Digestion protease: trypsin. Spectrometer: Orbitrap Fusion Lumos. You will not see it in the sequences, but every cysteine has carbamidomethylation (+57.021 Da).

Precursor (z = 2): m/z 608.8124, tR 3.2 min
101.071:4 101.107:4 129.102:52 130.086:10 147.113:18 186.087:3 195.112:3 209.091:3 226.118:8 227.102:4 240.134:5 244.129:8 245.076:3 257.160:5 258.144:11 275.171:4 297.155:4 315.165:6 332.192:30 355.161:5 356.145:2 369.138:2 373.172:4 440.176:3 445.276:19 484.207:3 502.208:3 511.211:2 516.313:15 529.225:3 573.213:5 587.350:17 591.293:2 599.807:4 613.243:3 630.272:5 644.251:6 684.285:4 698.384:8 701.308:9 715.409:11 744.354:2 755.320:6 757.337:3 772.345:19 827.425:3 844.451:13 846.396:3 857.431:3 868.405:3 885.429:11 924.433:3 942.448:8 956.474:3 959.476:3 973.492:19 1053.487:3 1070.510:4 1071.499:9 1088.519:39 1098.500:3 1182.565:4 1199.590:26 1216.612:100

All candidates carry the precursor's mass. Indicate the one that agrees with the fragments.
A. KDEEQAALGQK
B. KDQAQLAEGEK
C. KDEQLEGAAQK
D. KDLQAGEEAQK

A
Matched ions (b and y): 19 for A, 5 for B, 9 for C and 7 for D.

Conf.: 0.99
Annotation:
| m/z | ion |
|---|---|
| 101.071 | Imm-Q |
| 101.107 | a1 |
| 129.102 | y1-18 |
| 130.086 | y1-17 |
| 147.113 | y1 |
| 186.087 | internal GQ |
| 226.118 | b2-18 |
| 227.102 | b2-17 |
| 244.129 | b2 |
| 245.076 | internal DE |
| 257.160 | y2-18 |
| 258.144 | y2-17 |
| 275.171 | y2 |
| 315.165 | y3-17 |
| 332.192 | y3 |
| 355.161 | b3-18 |
| 356.145 | b3-17 |
| 373.172 | b3 |
| 445.276 | y4 |
| 484.207 | b4-18 |
| 502.208 | b4 |
| 516.313 | y5 |
| 587.350 | y6 |
| 599.807 | parent-18^2 |
| 613.243 | b5-17 |
| 630.272 | b5 |
| 684.285 | b6-17 |
| 698.384 | y7-17 |
| 701.308 | b6 |
| 715.409 | y7 |
| 744.354 | a7 |
| 755.320 | b7-17 |
| 772.345 | b7 |
| 827.425 | y8-17 |
| 844.451 | y8 |
| 857.431 | a8 |
| 868.405 | b8-17 |
| 885.429 | b8 |
| 924.433 | b9-18 |
| 942.448 | b9 |
| 956.474 | y9-17 |
| 973.492 | y9 |
| 1053.487 | b10-17 |
| 1070.510 | b10 |
| 1071.499 | y10-17 |
| 1088.519 | y10 |
| 1216.612 | parent |